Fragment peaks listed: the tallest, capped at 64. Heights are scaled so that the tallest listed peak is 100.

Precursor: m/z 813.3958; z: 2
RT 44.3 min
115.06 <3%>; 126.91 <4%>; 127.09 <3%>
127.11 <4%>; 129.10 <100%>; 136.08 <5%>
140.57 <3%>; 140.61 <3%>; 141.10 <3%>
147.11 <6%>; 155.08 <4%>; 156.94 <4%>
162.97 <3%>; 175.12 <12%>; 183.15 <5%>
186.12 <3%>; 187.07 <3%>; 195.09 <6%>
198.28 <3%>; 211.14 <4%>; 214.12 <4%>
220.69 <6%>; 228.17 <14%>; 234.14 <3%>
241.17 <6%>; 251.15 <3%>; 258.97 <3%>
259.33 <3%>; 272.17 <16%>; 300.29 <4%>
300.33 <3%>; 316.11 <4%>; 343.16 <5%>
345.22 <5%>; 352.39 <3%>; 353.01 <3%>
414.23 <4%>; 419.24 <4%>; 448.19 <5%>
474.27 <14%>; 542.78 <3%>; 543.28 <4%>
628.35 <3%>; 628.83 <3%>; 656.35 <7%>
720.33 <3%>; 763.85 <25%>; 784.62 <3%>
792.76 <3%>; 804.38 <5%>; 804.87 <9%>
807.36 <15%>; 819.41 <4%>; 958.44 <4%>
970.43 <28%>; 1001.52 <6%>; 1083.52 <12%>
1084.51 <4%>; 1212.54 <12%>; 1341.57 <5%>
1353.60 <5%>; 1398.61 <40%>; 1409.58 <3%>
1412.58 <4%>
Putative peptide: VKGEEIYSMDEGIR (confidence 0.99)
Modified residues: none
Error: +0.2 ppm
Cleavages seen: 11 of 13
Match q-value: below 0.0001
Organism: Homo sapiens
What each peak is: 175.12 is y_1; 345.22 is y_3; 474.27 is y_4; 720.33 is y_6; 807.36 is y_7; 970.43 is y_8; 1083.52 is y_9; 1212.54 is y_10; 1341.57 is y_11; 1398.61 is y_12; 763.85 is y_13++; 228.17 is b_2; 414.23 is b_4; 543.28 is b_5; 656.35 is b_6; 819.41 is b_7; 211.14 is b_2-NH3; 804.38 is p-H2O++; 804.87 is p-NH3++; 186.12 is internal-KG; 187.07 is internal-GE; 316.11 is internal-GEE; 136.08 is imm Y

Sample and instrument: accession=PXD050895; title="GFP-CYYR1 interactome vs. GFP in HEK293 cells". This one is from Homo sapiens. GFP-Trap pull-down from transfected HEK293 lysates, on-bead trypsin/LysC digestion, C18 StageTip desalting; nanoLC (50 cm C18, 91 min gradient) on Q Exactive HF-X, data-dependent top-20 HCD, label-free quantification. Sample details: strain: HEK293; material: cell lysate; extract: GFP-Trap affinity pull-down. Digestion enzyme: trypsin. Instrument: Q Exactive HF-X (fragmentation by HCD).